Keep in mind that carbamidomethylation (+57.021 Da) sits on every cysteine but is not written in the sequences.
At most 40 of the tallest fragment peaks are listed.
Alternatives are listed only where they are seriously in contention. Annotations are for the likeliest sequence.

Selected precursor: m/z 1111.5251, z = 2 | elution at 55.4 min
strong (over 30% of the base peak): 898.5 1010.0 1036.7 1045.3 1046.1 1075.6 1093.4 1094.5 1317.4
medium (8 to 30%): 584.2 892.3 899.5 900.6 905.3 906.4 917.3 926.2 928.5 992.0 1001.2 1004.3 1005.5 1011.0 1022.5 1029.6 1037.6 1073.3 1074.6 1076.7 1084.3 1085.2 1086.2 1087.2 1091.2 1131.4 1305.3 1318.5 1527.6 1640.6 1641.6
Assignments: 905.3 y8; 1131.4 y10 +PE; 917.3 b8; 1004.3 b9 +S; 1091.2 b10 +S; 1317.4 b12 +PE; 1527.6 b14 +PI; 1640.6 b15 +I; 1010.0 b18++ +NTY; 1045.3 b19++ +A; 1073.3 b10-H2O; 906.4 y8 M+1; 1318.5 b12 M+1; 1641.6 b15 M+1
Candidate: IYESHVGMSSPEPIINTYAN
Probability correct: 0.90
Elemental formula: C98H148N24O33S
Matched intensity: 32%
Cleavages seen: 8 of 19
Specificity: one end was not made by the enzyme

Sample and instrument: The proteins had been digested by trypsin. Fragmentation by CID. Fragments were measured at unit resolution, so match them within 0.5 m/z.